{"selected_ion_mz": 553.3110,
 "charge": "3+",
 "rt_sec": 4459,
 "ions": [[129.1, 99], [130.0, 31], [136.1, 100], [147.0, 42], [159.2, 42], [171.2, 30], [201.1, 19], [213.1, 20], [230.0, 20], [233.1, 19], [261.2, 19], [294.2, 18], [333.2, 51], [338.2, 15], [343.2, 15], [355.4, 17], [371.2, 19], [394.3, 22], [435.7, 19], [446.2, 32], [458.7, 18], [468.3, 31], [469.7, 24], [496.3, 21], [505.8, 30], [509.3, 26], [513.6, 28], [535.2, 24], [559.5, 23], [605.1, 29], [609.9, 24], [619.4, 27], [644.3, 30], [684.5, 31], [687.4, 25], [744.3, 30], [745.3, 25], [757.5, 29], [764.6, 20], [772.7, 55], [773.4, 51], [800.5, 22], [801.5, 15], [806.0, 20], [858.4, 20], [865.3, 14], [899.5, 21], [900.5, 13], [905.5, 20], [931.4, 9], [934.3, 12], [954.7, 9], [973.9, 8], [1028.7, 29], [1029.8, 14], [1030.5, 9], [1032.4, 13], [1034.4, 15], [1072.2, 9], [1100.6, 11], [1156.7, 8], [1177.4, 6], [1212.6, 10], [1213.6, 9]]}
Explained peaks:
- 129.1: y1-18
- 147.0: y1
- 159.2: imm(W)
- 171.2: b2
- 333.2: y2
- 371.2: b7-18^2+
- 446.2: y3
- 559.5: y4
- 687.4: y5
- 744.3: y12^2+
- 772.7: y13^2+
- 800.5: y6
- 858.4: b8
- 899.5: y7
- 900.5: y7 M+1
- 1028.7: y8
- 1029.8: y8 M+1
- 1156.7: y9
- 1212.6: b11
- 1213.6: b11 M+1
Assignment: LGSDEKEVIQLLWK
Confidence: very high, 99%
Theoretical neutral mass: 1656.9087 Da; Precursor error: +1.5 ppm; Intensity explained: 38%; Bond coverage: 11 of 13; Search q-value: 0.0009

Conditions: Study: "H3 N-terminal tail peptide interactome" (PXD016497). The origin of the sample is Xenopus laevis. Sample conditions: material: egg extract; extract: biotinylated H3.3 N-terminal tail peptide pull-down, streptavidin beads. The protease used was trypsin. MS/MS on Orbitrap Fusion, fragmentation by HCD. Fragment tolerance: 0.5 m/z.